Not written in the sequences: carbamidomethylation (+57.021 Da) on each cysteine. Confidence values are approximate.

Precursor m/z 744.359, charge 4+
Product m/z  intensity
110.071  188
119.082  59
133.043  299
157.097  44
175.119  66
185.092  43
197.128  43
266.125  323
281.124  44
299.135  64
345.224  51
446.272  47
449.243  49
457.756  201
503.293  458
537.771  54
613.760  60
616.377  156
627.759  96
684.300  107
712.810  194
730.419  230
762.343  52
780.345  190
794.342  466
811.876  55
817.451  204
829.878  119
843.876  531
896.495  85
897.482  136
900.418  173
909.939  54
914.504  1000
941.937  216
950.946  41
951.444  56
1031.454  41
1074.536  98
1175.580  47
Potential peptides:
#1 AGHPFM[Oxidation]W[Dioxidation]NQHLGYVLTCPSNLGTGLR | 0.75
#2 something unlisted | 0.25
Neutral mass: 2973.407 Da
Interpreted peaks: Imm-H 110.07; Imm-C(cam) 133.04; PS-CO internal 157.10; y1 175.12; PS internal 185.09; b3 266.13; PSN-H2O internal 281.12; PSN internal 299.14; y3 345.22; y4 446.27; y9-NH3^2 449.24; y9^2 457.76; y5 503.29; y10^2 537.77; y6 616.38; b10^2 627.76; b11^2 684.30; b12^2 712.81; y7 730.42; b13^2 794.34; y8 817.45; b14^2 843.88; y9-H2O 896.50; y9-NH3 897.48; b15^2 900.42; y9 914.50; b16-H2O^2 941.94; b16^2 950.95; b16^2 isotope 951.44; y10 1074.54; y11 1175.58

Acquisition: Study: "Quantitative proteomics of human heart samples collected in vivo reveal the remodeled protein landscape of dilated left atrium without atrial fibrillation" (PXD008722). The origin of the sample is Homo sapiens. Recorded for this sample: material: right atrium biopsy; clinical group: mitral valve regurgitation; fraction: 7. Proteolytic enzyme: trypsin. Instrument: Q Exactive, HCD.